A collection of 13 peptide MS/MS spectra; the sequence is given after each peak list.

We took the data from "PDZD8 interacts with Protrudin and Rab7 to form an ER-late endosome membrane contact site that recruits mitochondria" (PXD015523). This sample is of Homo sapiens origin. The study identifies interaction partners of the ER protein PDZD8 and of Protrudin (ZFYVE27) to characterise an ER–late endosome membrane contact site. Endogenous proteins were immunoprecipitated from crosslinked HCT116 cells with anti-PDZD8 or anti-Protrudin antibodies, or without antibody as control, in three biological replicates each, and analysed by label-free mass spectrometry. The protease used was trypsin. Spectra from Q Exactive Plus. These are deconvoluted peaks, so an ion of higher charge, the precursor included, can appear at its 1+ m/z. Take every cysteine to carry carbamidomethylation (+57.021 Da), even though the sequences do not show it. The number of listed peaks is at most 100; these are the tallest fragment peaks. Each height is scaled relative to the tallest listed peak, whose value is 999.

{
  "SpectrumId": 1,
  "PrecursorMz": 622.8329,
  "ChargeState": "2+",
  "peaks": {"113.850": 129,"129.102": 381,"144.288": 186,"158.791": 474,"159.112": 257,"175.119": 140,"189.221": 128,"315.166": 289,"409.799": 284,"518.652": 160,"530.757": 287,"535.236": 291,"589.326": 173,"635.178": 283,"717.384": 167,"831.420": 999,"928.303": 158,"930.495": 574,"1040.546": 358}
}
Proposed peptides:
* SVQVNGAATELR - high, 90%
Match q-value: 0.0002
Marked peaks: y8 831.420, y9 930.495, y10-H2O 1040.546, b3 315.166, a2 159.112, y5 589.326, y7 717.384, y1 175.119

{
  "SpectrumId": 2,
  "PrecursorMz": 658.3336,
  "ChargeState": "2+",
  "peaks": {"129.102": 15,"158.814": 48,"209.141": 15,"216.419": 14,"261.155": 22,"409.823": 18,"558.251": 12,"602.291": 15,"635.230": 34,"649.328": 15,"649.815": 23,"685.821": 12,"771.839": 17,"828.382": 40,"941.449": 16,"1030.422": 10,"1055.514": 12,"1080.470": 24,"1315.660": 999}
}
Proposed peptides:
* SRSPSSPELNNK - high, 90%
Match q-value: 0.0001
Marked peaks: p 1315.660, b8 828.382, p-NH3(2+) 649.815, y2 261.155, b6 602.291, p-H2O(2+) 649.328, y1-H2O 129.102, b10 1055.514

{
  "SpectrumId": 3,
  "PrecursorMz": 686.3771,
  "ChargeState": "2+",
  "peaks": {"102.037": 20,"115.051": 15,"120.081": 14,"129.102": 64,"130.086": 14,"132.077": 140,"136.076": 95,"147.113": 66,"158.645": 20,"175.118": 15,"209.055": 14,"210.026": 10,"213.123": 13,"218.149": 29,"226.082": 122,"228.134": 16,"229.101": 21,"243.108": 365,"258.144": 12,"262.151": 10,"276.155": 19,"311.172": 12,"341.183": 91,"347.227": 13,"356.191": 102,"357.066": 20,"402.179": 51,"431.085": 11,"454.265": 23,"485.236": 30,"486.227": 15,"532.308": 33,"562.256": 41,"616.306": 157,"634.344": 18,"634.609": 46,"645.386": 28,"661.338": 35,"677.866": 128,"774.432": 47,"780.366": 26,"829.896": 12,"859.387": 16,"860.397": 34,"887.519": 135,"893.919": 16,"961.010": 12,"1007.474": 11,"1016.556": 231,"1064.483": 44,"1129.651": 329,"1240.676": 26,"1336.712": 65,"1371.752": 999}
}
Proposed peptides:
* NQLELELKQEK - very high, 99%
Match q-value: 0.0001
Marked peaks: p 1371.752, b2 243.108, y9 1129.651, y8 1016.556, y7 887.519, p-NH3(2+) 677.866, b2-NH3 226.082, b3 356.191, y1 147.113, y1-H2O 129.102, y6 774.432, y4 532.308, b4 485.236, y5 645.386, y10-NH3 1240.676, y2 276.155, y1-NH3 130.086, y2-H2O 258.144

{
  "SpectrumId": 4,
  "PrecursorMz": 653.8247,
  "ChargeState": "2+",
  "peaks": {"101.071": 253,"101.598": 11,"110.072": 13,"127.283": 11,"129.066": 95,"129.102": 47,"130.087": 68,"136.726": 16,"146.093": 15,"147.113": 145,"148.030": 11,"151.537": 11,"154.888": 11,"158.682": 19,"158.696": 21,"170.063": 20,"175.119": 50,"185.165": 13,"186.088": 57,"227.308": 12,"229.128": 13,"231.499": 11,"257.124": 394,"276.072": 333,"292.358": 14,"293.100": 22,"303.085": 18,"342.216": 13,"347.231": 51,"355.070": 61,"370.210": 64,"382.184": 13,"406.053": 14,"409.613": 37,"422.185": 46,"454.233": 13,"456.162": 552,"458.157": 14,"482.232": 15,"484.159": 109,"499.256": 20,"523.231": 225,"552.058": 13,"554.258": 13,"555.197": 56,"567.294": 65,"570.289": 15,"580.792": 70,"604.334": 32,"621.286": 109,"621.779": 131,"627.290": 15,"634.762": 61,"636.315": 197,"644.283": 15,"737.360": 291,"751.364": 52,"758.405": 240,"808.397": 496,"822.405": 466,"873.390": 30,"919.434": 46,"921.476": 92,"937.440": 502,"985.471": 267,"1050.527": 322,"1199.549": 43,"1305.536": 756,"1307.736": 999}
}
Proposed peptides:
* AGQLEATLTSCR - very high, 99%
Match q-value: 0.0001
Marked peaks: y8 937.440, y7 808.397, b3 257.124, y9 1050.527, y6 737.360, a2 101.071, y4 523.231, y5 636.315, b2 129.066, y10-H2O(2+) 580.792, b4 370.210, y1 175.119, y3 422.185, y8-H2O 919.434, b5 499.256, b5-NH3 482.232, b6 570.289, a4 342.216, a3 229.128

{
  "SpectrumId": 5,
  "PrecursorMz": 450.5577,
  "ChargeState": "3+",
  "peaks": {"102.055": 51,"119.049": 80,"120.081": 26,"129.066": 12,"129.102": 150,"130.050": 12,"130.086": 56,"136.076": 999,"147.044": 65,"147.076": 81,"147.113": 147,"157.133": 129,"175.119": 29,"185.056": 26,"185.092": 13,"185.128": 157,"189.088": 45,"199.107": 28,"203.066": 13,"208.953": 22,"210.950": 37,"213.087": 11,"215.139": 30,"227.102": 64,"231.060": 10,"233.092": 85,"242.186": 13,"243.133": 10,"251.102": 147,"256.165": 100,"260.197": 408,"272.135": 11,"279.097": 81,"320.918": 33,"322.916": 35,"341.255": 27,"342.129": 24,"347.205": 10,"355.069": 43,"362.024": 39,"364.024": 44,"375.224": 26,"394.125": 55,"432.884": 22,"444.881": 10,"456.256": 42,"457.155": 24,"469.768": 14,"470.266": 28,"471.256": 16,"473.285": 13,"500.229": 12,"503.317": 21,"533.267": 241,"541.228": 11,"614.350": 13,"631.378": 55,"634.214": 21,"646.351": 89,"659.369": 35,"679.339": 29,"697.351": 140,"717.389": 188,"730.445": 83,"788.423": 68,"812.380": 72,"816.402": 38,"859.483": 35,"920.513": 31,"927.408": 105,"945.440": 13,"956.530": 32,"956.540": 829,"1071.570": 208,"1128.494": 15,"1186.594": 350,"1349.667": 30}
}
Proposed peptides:
* YDDPEVQKDIK - very high, 99%
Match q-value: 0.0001
Marked peaks: immonium Y 136.076, y8 956.540, y2 260.197, y10 1186.594, y9 1071.570, y1-H2O 129.102, a2 251.102, y1 147.113, int. PEVQKD 697.351, y6 730.445, b2 279.097, int. PE 227.102, y1-NH3 130.086, y5 631.378, b3 394.125, immonium E 102.055, y7 859.483, int. PE-CO 199.107, y3 375.224, int. DDPE 457.155, int. DPE 342.129, y4 503.317, int. VQKD 471.256, y8-H2O(2+) 469.768, int. DP-CO 185.092, y2-H2O 242.186, int. DD-CO 203.066, y5-NH3 614.350, int. DP 213.087, int. DD 231.060, p-NH3(3+) 444.881

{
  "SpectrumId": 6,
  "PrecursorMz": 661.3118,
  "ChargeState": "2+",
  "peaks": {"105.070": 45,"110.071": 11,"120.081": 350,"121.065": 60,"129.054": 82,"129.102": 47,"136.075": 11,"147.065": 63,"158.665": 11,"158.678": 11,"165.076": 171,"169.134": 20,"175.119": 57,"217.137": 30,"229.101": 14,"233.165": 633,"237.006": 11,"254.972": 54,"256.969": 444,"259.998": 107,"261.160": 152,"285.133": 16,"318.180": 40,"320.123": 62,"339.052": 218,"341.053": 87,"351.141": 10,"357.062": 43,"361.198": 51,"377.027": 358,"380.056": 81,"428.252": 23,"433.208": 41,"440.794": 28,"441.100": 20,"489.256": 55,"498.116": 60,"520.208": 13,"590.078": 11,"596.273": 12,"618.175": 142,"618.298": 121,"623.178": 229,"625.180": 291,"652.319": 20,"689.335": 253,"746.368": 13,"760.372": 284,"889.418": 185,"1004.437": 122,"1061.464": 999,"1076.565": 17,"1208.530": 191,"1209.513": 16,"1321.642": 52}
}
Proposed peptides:
* LFGDEAAEQWR - very high, 99%
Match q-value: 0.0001
Marked peaks: y9 1061.464, a2 233.165, immonium F 120.081, y6 760.372, y5 689.335, y10 1208.530, y7 889.418, b2 261.160, y8 1004.437, y4 618.298, int. FGD 320.123, y1 175.119, y3 489.256, y2 361.198, b4 433.208, b3 318.180

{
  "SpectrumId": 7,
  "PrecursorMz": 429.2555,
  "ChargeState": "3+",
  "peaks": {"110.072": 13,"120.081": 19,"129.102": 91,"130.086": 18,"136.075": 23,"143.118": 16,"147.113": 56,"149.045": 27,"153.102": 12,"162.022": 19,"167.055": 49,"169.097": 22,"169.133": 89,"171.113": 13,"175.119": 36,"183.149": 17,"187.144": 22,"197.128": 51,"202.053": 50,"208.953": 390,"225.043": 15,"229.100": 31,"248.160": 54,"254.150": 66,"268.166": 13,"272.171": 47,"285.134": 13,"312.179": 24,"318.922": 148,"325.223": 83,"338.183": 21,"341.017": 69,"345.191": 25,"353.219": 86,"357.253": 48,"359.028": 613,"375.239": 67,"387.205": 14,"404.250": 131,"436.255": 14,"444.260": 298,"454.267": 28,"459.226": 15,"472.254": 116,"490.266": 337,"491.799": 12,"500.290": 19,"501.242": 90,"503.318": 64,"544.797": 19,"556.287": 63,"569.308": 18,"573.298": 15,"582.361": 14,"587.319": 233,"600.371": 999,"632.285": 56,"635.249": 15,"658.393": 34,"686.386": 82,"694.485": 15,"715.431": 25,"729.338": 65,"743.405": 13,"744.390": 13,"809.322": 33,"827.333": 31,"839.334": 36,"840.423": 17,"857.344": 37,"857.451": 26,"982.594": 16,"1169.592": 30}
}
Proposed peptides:
* KVFDPVPVGVTK - very high, 99%
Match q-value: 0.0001
Marked peaks: y6 600.371, b4 490.266, b5 587.319, y4 404.250, b4-H2O 472.254, y1-H2O 129.102, int. PV-CO 169.133, int. VPVG 353.219, b6 686.386, b3 375.239, int. PVG 254.150, y5 503.318, y1 147.113, y2 248.160, int. PV 197.128, a6 658.393, int. PVGVT 454.267, immonium F 120.081, y1-NH3 130.086, b5-H2O 569.308, int. VFDP 459.226, y6-H2O 582.361

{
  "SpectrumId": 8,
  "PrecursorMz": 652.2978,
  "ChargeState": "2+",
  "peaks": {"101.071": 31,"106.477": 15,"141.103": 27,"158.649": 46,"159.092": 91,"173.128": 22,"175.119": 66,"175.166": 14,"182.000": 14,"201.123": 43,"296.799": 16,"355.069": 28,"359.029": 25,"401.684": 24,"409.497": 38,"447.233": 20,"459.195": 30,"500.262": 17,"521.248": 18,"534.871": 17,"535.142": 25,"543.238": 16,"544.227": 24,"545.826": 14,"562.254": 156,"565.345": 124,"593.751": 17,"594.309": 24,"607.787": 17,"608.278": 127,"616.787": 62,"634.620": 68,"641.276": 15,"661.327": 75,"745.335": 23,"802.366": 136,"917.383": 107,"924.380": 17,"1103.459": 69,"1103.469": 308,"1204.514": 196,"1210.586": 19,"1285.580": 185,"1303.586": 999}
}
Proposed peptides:
* VTWDGHSGSMAR - very high, 99%
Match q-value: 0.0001
Marked peaks: p 1303.586, y10 1103.469, y11 1204.514, y8 802.366, y6 608.278, y9 917.383, immonium W 159.092, y1 175.119, b2 201.123, y9(2+) 459.195, y8(2+) 401.684, y7 745.335, a2 173.128, y5 521.248, y11-H2O(2+) 593.751, y10-H2O(2+) 543.238

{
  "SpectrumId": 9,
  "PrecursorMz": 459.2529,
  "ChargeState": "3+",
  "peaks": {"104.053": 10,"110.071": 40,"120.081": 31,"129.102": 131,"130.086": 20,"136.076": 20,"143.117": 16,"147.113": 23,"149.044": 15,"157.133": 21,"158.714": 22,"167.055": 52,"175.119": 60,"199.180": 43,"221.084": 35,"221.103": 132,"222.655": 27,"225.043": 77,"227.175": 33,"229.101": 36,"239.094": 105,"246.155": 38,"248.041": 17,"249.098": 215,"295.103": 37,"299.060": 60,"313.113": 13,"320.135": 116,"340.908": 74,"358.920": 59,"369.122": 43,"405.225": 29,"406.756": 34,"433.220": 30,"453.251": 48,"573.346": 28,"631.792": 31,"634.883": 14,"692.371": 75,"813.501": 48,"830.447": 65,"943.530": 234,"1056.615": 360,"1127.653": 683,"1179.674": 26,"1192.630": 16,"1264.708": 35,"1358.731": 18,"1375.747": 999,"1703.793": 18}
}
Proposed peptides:
* (-17.03)-QHALLQEELRR - very high, 99%
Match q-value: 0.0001
Marked peaks: p 1375.747, y9 1127.653, y8 1056.615, y7 943.530, b2 249.098, a2 221.103, b3 320.135, y6 830.447, y1 175.119, p-H2O(3+) 453.251, int. LL-CO 199.180, immonium H 110.071, y10 1264.708, int. LL 227.175, b4 433.220, a4 405.225, y4 573.346, y3(2+) 222.655

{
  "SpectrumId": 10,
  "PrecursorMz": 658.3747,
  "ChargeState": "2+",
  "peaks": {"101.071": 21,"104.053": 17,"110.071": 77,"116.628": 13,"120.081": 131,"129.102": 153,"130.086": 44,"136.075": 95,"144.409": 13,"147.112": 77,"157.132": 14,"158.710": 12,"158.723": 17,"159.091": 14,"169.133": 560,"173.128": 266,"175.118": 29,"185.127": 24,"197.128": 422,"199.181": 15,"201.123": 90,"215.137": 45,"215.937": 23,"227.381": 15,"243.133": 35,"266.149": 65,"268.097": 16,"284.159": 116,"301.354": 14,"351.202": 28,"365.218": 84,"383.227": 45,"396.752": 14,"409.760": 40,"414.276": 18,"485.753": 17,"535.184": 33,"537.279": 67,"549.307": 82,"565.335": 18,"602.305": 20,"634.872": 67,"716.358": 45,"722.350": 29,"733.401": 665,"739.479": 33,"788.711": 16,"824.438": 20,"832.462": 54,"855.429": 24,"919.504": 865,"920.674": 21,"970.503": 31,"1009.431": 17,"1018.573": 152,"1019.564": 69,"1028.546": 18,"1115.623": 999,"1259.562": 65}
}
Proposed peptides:
* SLPVSVPVWGFK - very high, 99%
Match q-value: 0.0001
Marked peaks: y10 1115.623, y8 919.504, y6 733.401, int. PV-CO 169.133, int. PV 197.128, a2 173.128, y1-H2O 129.102, y9 1018.573, immonium F 120.081, int. PVS 284.159, b2 201.123, y10-H2O(2+) 549.307, y1 147.112, y4 537.279, int. PVS-H2O 266.149, y7 832.462, int. PVSV 383.227, y1-NH3 130.086, y3 351.202, b6-H2O 565.335, immonium W 159.091

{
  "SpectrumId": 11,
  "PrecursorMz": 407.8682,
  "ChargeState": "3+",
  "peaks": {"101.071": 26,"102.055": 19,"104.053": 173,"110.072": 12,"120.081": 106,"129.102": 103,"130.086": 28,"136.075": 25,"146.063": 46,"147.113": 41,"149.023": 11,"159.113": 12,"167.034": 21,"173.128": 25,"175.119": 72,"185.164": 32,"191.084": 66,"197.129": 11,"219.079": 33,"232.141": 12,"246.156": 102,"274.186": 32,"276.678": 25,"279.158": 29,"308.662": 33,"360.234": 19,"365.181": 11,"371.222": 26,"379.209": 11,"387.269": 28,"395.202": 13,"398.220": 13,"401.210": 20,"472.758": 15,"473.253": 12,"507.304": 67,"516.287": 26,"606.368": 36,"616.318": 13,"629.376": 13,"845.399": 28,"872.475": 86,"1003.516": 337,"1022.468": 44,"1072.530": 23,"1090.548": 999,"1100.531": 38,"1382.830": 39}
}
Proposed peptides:
* MSMMIRPEAR - very high, 99%
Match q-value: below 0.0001
Marked peaks: y9 1090.548, y8 1003.516, immonium M 104.053, y2 246.156, y7 872.475, y1 175.119, a2 191.084, b2 219.079, y6(2+) 371.222, y9-H2O 1072.530, immonium E 102.055

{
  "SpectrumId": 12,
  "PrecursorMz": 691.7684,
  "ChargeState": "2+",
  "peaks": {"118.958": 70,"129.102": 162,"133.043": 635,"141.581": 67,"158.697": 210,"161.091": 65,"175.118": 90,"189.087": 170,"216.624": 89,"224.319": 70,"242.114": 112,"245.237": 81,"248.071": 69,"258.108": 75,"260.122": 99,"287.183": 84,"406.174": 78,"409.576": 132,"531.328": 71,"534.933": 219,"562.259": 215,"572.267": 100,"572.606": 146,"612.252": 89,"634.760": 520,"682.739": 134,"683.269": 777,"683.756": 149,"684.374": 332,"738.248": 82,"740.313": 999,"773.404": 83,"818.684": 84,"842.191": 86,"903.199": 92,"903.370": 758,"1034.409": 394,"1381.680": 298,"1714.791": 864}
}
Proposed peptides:
* TSCMYGANCYR - very high, 99%
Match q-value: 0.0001
Marked peaks: y6 740.313, y7 903.370, immonium C(cam) 133.043, y8 1034.409, b2 189.087, y1 175.118, y4 612.252, a2 161.091

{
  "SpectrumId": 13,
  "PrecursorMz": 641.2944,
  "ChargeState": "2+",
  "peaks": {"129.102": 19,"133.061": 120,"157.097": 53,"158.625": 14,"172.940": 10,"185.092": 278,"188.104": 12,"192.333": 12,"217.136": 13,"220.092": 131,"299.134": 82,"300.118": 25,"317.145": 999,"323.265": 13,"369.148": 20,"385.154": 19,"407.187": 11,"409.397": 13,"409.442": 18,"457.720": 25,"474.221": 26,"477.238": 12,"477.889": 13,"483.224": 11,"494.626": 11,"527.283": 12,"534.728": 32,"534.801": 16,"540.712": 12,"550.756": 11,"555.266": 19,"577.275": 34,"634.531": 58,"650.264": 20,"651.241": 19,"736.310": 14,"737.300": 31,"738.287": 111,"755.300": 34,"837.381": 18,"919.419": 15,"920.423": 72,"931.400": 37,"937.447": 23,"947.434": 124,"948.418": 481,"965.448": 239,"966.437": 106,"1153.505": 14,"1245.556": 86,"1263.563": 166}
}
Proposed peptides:
* QSNNSHSPLPSN - high, 90%
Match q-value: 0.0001
Marked peaks: y3 317.145, b9-NH3 948.418, int. SP 185.092, b9 965.448, y2 220.092, b9-H2O 947.434, y1 133.061, b7-NH3 738.287, y3-H2O 299.134, int. SP-CO 157.097, b7 755.300, b7-H2O 737.300, b9-H2O(2+) 474.221, y3-NH3 300.118, a9 937.447, b7-H2O(2+) 369.148, b6-H2O 650.264, y5 527.283, a2 188.104, b9(2+) 483.224